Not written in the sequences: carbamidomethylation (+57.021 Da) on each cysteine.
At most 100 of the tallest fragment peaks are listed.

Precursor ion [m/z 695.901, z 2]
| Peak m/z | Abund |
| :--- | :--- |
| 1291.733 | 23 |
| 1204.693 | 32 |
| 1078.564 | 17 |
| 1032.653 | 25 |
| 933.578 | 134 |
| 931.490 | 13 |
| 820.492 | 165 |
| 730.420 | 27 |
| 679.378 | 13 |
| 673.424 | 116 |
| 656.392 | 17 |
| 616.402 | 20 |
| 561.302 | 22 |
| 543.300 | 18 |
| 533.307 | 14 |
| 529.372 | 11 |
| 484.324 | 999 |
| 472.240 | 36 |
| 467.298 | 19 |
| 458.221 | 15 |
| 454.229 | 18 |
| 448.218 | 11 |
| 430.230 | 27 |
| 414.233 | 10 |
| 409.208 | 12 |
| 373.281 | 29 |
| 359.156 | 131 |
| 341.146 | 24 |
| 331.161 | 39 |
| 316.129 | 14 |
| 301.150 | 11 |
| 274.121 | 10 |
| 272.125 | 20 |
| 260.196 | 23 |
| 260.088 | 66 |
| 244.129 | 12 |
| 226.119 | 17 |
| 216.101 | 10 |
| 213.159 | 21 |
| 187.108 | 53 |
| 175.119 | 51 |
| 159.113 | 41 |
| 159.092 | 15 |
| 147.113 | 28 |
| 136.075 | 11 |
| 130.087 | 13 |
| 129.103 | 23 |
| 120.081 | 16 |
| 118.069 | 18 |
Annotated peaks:
y1: 147.113
y2: 260.196
y3: 373.281
y5: 529.372
y6: 616.402
y7: 673.424
y8: 820.492
y9: 933.578
y10: 1032.653
y12: 1204.693
y13: 1291.733
b2: 187.108
b3: 244.129
b4: 359.156
b5: 458.221
y1-H2O: 129.103
y1-NH3: 130.087
y7-NH3: 656.392
b3-H2O: 226.119
b4-H2O: 341.146
a2: 159.113
a4: 331.161
a5: 430.230
internal SGD: 260.088
internal GDV: 272.125
internal GSGV: 301.150
immonium F: 120.081
Potential peptides:
  VSGDVLFGSGVILK 0.99
Chemical formula: C64H107N15O19
Bond coverage: 12 of 13
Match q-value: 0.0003
Neutral mass: 1389.787 Da

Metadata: The analysed material came from Brachypodium distachyon. Co-IP eluates run briefly on 12.5% SDS-PAGE, excised as single band, reduced, alkylated, in-gel trypsin digested; nanoLC on C18 PepMap 25 cm, 30 min gradient; Q Exactive HF-X top-15 DDA with HCD. Recorded for this sample: material: leaf; health: healthy; extract: co-immunoprecipitation eluate, in-gel trypsin digest. Digest: trypsin. Note that fragments of known charge are reported as if singly charged.